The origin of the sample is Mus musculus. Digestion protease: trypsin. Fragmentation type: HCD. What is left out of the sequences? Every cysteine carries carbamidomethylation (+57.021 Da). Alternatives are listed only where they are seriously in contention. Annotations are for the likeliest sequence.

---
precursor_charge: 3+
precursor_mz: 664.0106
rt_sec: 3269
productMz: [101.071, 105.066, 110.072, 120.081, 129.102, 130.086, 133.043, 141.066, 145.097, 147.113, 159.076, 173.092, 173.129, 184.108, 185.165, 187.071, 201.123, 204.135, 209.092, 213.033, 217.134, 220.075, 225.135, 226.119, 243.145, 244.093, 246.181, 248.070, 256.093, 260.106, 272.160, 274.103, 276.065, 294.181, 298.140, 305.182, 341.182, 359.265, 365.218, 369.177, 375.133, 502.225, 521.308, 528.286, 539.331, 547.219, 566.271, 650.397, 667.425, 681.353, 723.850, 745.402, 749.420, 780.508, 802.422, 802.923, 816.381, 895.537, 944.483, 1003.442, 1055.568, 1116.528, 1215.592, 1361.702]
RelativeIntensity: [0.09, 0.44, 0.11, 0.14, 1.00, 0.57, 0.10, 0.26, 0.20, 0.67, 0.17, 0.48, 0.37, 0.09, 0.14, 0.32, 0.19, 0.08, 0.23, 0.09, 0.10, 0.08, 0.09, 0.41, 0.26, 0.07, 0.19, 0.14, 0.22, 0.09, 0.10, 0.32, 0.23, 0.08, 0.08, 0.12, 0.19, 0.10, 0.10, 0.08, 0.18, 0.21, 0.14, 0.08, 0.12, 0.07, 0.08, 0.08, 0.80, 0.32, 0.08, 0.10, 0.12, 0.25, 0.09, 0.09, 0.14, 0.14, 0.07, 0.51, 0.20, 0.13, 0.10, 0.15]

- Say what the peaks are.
  147.113 y1 +K
246.181 y2 +V
359.265 y3 +L
1361.702 y11
681.353 y11^2
745.402 y12^2 +K
802.422 y13^2 +N
187.071 b2 +AD
274.103 b3 +S
944.483 b9
816.381 b14^2
129.102 y1-H2O
130.086 y1-NH3
256.093 b3-H2O
369.177 b4-H2O
159.076 a2
101.071 immonium Q
120.081 immonium F
133.043 immonium C(cam)
802.923 y13^2 isotope

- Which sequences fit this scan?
  ADSINKPFAQRCQDLVK (0.99)

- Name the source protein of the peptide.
  Sphingomyelin phosphodiesterase 4 (Smpd4, Q6ZPR5), residues 18 to 34.

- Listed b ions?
  b2, b3, b9 and b14.